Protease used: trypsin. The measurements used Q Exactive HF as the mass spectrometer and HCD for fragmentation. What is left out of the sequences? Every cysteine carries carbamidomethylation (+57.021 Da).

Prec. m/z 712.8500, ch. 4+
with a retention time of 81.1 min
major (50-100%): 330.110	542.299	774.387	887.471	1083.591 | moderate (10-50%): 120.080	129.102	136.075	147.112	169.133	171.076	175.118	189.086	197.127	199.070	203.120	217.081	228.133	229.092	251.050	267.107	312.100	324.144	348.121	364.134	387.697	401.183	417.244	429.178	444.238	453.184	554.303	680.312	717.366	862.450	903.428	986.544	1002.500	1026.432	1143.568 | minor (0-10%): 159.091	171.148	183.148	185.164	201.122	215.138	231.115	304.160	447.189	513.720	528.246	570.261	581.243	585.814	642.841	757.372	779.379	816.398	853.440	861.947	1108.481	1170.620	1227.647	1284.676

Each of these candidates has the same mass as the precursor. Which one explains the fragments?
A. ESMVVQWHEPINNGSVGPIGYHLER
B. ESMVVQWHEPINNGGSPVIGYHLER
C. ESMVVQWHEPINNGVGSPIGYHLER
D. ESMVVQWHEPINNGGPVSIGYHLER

Final answer: B, ESMVVQWHEPINNGGSPVIGYHLER.

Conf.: secure, 99%
Peak identities: 136.08 (imm. Y), 159.09 (imm. W), 169.13 (int PV-CO), 175.12 (y1+), 189.09 (a2+), 197.13 (int PV), 199.07 (b2-H2O+), 203.12 (int MV-CO), 217.08 (b2+), 228.13 (int VQ), 229.09 (int NN), 231.12 (int MV), 267.11 (int HE), 304.16 (y2+), 324.14 (int WH), 330.11 (b3-H2O+), 348.12 (b3+), 387.70 (y6++), 417.24 (y3+), 429.18 (b4-H2O+), 444.24 (y7++), 447.19 (b4+), 453.18 (int WHE), 528.25 (b5-H2O+), 542.30 (y9++), 554.30 (y4+), 581.24 (int QWHE), 585.81 (y10++), 642.84 (y12++), 717.37 (y5+), 774.39 (y6+), 853.44 (y16-NH3++), 861.95 (y16++), 862.45 (y16++ isotope), 887.47 (y7+), 986.54 (y8+), 1083.59 (y9+), 1108.48 (b9-H2O+), 1170.62 (y10+), 1227.65 (y11+), 1284.68 (y12+)